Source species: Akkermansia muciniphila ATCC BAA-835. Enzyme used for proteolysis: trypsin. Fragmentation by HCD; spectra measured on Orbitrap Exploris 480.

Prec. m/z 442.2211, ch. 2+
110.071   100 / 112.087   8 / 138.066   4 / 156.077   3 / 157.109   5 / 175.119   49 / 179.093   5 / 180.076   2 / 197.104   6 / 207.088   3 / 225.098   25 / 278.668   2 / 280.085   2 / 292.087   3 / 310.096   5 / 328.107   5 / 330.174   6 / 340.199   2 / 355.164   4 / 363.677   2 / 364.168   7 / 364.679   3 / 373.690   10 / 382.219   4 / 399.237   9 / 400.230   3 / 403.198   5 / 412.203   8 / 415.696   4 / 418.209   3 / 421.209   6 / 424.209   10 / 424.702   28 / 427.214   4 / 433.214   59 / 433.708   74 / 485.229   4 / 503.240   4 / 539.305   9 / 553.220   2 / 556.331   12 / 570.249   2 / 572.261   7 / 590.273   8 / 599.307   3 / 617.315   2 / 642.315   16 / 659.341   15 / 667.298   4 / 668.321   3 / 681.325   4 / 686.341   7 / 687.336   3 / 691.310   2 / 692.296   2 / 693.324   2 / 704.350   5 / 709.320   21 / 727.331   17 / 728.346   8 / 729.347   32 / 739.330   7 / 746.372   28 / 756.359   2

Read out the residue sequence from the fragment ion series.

For precursor m/z 442.2211 and charge 2+: neutral mass 882.428 Da.

y series from the C-terminal end, starting value H2O + H+ (19.018):
y1 175.119: +156.101 = R
y? 556.331: +381.212 = a gap, left open
y? 659.341: +103.010 = C
y? 746.372: +87.031 = S
MH+ - last y ion: 137.06 = H

b ions: N-terminus first, starting mass one proton (1.007):
b2 225.098: +224.091 = possibly H + S (order not shown)
b3 328.107: +103.009 = C
b5 553.220: +225.113 = possibly P + Q (order not shown)
b6 709.320: +156.100 = R
The whole peptide (MH+ - H2O) lies 156.10 above the last b ion, matching R

Reading, N- to C-terminus: HSC[225.113]RR (unresolved stretches are given as masses).

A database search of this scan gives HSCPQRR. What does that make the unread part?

PQ accounts for the 225.113 gap (calc. 225.111).
The whole peptide comes to 882.424 Da, against 882.428 measured.

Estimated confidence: good, 95%
Interpreted peaks: 175.12 y1+; 556.33 y4+; 278.67 y4++; 659.34 y5+; 330.17 y5++; 746.37 y6+; 373.69 y6++; 225.10 b2+; 328.11 b3+; 553.22 b5+; 709.32 b6+; 355.16 b6++; 157.11 y1-H2O+; 539.31 y4-NH3+; 642.32 y5-NH3+; 729.35 y6-NH3+; 207.09 b2-H2O+; 310.10 b3-H2O+; 691.31 b6-H2O+; 692.30 b6-NH3+; 197.10 a2+; 681.33 a6+; 433.21 prec-H2O++; 433.71 prec-NH3++; 382.22 int PQR; 485.23 int CPQR; 110.07 immonium H; 112.09 immonium R-NH3